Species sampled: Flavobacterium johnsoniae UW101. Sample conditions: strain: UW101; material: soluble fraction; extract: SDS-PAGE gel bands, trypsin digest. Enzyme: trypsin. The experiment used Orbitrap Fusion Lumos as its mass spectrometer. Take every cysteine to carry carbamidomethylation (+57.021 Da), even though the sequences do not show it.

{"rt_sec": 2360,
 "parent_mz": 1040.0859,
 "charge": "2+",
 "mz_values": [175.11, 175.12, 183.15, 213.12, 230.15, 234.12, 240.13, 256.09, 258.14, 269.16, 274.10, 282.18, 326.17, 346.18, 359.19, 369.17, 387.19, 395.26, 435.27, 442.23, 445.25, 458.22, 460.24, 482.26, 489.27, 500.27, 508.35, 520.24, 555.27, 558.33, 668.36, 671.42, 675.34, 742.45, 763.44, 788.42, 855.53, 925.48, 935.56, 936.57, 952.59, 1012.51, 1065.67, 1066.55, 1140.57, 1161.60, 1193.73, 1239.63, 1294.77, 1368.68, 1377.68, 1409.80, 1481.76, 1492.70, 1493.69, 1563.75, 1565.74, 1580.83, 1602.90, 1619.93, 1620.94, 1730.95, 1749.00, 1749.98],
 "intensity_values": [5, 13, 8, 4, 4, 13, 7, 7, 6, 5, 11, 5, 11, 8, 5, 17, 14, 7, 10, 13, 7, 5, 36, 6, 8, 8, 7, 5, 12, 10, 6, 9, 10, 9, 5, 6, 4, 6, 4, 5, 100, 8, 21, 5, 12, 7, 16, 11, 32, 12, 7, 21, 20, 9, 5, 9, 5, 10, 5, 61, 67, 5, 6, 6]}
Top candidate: TTKEPIDTQIPLAILVNGR, probability 0.99
Monoisotopic mass: 2078.1736 Da
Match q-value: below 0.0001
From protein: Carboxyl-terminal processing peptidase-3 (Fjoh_0972, A5FLB4)
Protein positions: 268-286
Protein's organism: Flavobacterium johnsoniae
Measured neutral mass: 2078.157 Da
Stretches of unproven order: T1-E4, P5-I6, N17-G18
Fragment assignments: a2 at 175.11; y1 at 175.12; internal TK at 230.15; internal KE-18 at 240.13; internal KE at 258.14; internal PLA at 282.18; internal PID at 326.17; y3 at 346.18; internal TKE at 359.19; internal IPLA at 395.26; b4-18 at 442.23; y4 at 445.25; internal IDTQ at 458.22; b4 at 460.24; internal PLAIL at 508.35; internal PIDTQ at 555.27; y5 at 558.33; internal PIDTQI at 668.36; y6 at 671.42; y7 at 742.45; y8 at 855.53; y9-17 at 935.56; y9-17 isotope at 936.57; y9 at 952.59; y10 at 1065.67; y11 at 1193.73; y12 at 1294.77; y13 at 1409.80; y15-17 at 1602.90; y15 at 1619.93; y15 isotope at 1620.94
Further peaks fit a co-eluting peptide: DGTLLVLEVQSHIGENTVR, 2+, precursor 1040.55. Ions: b3 at 274.10; b4 at 387.19; y4 at 489.27; b5 at 500.27; y6 at 675.34; y7 at 788.42; y8 at 925.48; y9 at 1012.51; y10 at 1140.57; y12 at 1368.68; y13 at 1481.76; y14 at 1580.83